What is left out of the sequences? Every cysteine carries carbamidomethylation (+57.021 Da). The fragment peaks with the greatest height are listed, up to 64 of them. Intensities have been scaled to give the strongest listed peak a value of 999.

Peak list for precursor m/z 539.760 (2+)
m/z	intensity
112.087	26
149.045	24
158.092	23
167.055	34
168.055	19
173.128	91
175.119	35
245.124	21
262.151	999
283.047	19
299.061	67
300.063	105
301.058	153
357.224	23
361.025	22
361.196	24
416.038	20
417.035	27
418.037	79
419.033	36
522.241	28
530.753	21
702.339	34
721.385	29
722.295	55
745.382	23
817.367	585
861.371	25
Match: SLRESEDSR
Estimated probability: 99%
Other contenders: none close
Mods: none
Formula: C41H71N15O19
Monoisotopic mass: 1077.5051 Da
Bond coverage: 4 of 8
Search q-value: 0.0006
Observed mass: 1077.505 Da
Order not fixed by the main ion series: S1-R3, E4-E6
Annotated peaks: {"175.119": "y1", "262.151": "y2", "722.295": "y6", "357.224": "b3", "702.339": "b6", "817.367": "b7", "158.092": "y1-NH3", "245.124": "y2-NH3", "861.371": "y7-NH3", "173.128": "a2", "530.753": "parent-H2O++", "112.087": "imm. R-NH3"}

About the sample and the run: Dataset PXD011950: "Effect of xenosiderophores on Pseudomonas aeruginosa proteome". Sampled organism(s): Pseudomonas aeruginosa PAO1. The sample: strain: PAO1; material: cell lysate; medium: iron-starvation medium. The proteins underwent trypsin digestion. The instrument in this experiment was Q Exactive.